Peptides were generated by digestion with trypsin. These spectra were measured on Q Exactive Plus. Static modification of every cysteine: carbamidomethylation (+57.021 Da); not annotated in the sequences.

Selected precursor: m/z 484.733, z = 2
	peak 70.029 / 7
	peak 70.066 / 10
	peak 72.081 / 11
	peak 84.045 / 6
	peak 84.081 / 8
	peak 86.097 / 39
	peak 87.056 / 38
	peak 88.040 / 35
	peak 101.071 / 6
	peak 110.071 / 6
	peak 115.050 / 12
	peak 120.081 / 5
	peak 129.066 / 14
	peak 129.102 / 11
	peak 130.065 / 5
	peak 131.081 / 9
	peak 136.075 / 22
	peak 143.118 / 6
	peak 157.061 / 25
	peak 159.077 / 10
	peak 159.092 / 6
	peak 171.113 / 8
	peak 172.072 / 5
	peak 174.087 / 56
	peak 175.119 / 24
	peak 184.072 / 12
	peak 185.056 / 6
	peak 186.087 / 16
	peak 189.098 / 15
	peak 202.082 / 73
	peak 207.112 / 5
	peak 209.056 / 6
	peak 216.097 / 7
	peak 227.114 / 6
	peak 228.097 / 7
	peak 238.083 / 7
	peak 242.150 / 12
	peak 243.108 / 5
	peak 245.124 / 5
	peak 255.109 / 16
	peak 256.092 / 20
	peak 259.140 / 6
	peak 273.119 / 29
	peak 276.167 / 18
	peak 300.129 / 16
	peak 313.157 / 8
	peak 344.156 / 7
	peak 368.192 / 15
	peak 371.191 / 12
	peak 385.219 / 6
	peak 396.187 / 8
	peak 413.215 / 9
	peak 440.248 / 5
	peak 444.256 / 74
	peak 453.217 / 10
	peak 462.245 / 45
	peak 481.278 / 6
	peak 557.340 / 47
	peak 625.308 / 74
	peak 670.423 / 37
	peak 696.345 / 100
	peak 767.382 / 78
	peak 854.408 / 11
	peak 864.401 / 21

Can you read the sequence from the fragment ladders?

The precursor has m/z 484.733 and charge 2+, which gives a neutral mass of 967.451 Da.

Stepping through the y ions from the C-terminus, beginning from water plus a proton (19.018):
y1 175.119: +156.101 = R
y2 276.167: +101.048 = T
y3 462.245: +186.078 = W
y4 625.308: +163.063 = Y
y5 696.345: +71.037 = A
y6 767.382: +71.037 = A
y7 854.408: +87.026 = S
Last y ion to whole peptide (MH+): 114.05 = N

Starting from a proton (1.007), the b series reads from the N-terminus:
b2 202.082: +201.075 = tentatively N + S, order unknown
b3 273.119: +71.037 = A
b4 344.156: +71.037 = A

matched_peptide = NSAAYWTR; calculated_mass = 967.451 Da.

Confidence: 99%
Explained peaks:
- a1, 87.06
- internal SA-CO, 131.08
- Y immonium, 136.08
- internal SA, 159.08
- W immonium, 159.09
- a2, 174.09
- y1, 175.12
- b2-H2O, 184.07
- b2-NH3, 185.06
- b2, 202.08
- a3, 245.12
- b3-H2O, 255.11
- b3-NH3, 256.09
- y2-NH3, 259.14
- b3, 273.12
- y2, 276.17
- y4 2+, 313.16
- b4, 344.16
- y3, 462.25
- y4, 625.31
- y5, 696.35
- y6, 767.38
- y7, 854.41